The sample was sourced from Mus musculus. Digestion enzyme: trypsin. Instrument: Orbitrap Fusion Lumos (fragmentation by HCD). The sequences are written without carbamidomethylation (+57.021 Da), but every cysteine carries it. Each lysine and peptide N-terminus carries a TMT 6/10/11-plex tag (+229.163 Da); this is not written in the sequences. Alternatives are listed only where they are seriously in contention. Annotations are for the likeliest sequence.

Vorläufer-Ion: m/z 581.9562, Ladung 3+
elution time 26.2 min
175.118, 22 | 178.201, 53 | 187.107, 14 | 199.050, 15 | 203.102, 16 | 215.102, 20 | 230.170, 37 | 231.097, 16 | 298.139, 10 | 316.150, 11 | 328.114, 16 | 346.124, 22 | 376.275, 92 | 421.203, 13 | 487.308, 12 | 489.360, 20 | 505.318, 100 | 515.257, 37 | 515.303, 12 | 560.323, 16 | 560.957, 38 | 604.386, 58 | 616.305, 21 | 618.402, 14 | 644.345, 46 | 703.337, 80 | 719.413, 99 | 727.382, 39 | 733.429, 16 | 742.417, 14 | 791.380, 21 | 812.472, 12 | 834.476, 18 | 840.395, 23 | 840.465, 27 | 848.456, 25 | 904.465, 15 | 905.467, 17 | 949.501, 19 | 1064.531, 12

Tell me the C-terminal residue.
Arginine, R.

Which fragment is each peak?
y1 at 175.118; y5 at 515.257; y6 at 616.305; y7 at 703.337; y8 at 840.395; b3 at 515.303; b4 at 644.345; b5 at 791.380; b6 at 904.465; b5-64 at 727.382; b6-64 at 840.465; a3 at 487.308; intact tag at 230.170; b6 13C at 905.467

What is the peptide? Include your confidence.
1) SPTEM[Oxidation]LHSTPAGDR (99%)

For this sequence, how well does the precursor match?
Theory gives m/z 581.9560; the error is then +0.4 ppm.